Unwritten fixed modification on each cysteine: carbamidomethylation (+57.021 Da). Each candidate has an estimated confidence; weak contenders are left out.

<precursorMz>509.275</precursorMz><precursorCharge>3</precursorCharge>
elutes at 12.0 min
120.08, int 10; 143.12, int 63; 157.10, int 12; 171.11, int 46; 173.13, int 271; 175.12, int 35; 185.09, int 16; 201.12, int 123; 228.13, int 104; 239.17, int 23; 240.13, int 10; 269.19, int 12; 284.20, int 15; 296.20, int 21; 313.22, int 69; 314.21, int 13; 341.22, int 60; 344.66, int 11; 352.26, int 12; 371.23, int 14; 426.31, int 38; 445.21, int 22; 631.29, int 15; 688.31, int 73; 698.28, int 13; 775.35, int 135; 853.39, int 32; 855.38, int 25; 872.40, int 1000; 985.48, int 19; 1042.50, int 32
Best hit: SLLGLGLPSGGFHDR (prob. 99%)
Modified residues: none; Chemical formula: C68H108N20O20; Intensity explained: 89%; Backbone bonds with an ion: 9 of 14; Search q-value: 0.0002; Precursor neutral mass: 1524.803 Da; Stretches of unproven order: S1-L2, L5-G6, G11-D14
Fragment assignments:
175.12  y1
631.29  y5
688.31  y6
344.66  y6^2+
775.35  y7
872.40  y8
985.48  y9
201.12  b2
314.21  b3
371.23  b4
855.38  y8-NH3
296.20  b3-H2O
173.13  a2
143.12  LG-CO internal
157.10  PS-CO internal
171.11  LG internal
185.09  PS internal
228.13  GLG internal
284.20  LLG internal
341.22  LGLG internal
120.08  imm(F)

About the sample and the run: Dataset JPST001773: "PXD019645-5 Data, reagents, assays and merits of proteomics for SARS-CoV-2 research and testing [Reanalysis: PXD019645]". The proteins underwent trypsin digestion. Acquired on Orbitrap Fusion Lumos.